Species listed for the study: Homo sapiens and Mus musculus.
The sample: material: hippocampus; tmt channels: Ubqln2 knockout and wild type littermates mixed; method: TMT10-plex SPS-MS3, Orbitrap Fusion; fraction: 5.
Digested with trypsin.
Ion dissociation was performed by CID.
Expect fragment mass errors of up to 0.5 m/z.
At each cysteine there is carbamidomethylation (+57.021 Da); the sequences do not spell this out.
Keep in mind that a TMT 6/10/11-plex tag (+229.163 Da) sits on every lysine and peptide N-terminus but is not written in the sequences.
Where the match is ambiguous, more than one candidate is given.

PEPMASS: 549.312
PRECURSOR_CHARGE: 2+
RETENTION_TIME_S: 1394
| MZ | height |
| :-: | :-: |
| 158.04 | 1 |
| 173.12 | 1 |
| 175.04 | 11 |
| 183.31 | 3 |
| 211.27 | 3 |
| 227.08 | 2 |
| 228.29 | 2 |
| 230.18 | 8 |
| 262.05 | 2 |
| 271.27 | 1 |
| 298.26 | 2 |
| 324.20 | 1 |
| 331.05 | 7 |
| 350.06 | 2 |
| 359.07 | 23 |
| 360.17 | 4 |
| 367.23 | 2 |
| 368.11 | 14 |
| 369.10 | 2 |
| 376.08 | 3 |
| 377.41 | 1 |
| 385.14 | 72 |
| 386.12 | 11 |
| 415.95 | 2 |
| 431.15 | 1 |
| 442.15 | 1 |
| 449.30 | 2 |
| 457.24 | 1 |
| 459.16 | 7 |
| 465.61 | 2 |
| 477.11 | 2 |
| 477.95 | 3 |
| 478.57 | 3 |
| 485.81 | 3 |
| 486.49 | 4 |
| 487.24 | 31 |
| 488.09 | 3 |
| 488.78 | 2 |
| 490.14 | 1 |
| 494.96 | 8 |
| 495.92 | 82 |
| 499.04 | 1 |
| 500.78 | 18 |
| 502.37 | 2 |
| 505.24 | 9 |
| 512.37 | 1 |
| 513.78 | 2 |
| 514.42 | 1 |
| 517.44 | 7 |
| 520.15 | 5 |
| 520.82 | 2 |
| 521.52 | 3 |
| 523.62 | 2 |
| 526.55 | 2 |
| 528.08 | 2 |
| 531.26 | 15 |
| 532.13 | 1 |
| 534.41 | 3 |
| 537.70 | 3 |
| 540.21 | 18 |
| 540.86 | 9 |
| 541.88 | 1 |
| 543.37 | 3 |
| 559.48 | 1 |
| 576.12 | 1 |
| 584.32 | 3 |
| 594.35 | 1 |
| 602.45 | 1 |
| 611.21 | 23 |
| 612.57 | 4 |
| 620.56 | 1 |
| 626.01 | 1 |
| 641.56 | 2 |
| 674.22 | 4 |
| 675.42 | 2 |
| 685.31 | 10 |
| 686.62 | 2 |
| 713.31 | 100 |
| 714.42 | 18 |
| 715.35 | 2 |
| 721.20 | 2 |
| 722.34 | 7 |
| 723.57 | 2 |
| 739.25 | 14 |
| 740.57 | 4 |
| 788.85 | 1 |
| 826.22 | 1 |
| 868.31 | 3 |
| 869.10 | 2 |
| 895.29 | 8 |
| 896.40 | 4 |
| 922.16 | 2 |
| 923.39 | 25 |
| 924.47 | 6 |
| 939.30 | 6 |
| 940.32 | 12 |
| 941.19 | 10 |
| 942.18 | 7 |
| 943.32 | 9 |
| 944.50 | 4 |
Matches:
1) EQPEPLR [high]
Modifications: only the fixed ones
Formula: C45[13C]4H81N12[15N]O15
Theoretical neutral mass: 1096.6080 Da
Share of listed intensity explained: 55%
Bonds covered: 5 of 6
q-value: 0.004
Taxon: Mus musculus
Residues whose order the peaks leave open: P5-L6
Interpreted peaks: 175.04 is y1; 385.14 is y3; 611.21 is y5; 739.25 is y6; 359.07 is b1; 487.24 is b2; 584.32 is b3; 713.31 is b4; 923.39 is b6; 367.23 is y3-H2O; 368.11 is y3-NH3; 721.20 is y6-H2O; 722.34 is y6-NH3; 331.05 is a1; 459.16 is a2; 685.31 is a4; 540.21 is precursor-H2O 2+; 360.17 is b1 13C; 369.10 is y3-NH3 13C; 386.12 is y3 13C; 488.09 is b2 13C; 714.42 is b4 13C; 924.47 is b6 13C